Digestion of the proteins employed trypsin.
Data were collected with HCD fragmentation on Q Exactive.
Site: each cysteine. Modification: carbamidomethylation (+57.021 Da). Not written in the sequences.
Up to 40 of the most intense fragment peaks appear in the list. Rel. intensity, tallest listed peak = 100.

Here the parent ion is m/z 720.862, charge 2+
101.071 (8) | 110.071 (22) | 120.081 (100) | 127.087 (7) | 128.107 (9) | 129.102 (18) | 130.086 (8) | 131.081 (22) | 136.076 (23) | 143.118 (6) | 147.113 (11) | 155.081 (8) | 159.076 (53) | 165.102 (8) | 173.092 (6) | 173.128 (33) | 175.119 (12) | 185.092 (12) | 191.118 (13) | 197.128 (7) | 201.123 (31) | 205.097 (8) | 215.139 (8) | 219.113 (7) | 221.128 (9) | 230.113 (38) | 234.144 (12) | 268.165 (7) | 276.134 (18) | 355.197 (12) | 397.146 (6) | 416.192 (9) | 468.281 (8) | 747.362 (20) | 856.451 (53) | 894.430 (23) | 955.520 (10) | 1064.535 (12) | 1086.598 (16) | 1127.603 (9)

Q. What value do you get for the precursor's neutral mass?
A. Take the m/z, subtract 1.00728, multiply what remains by 2, and you get 1439.709 Da.

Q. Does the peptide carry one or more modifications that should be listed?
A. No, none to report.

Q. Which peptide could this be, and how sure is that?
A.
- SAAFGLFGNNDLSK	0.99

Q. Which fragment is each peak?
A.
ion	m/z
y1 +K	147.113
y2 +S	234.144
y7	747.362
y8 +F	894.430
y10 +GL	1064.535
b2 +SA	159.076
b3 +A	230.113
y1-H2O	129.102
y1-NH3	130.086
b5-H2O	416.192
a2	131.081
internal-LS-CO	173.128
internal-AF-CO	191.118
internal-LS	201.123
internal-FG	205.097
internal-AF	219.113
internal-AFG	276.134
imm. F	120.081

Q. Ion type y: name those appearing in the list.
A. y1, y2, y7, y8 and y10.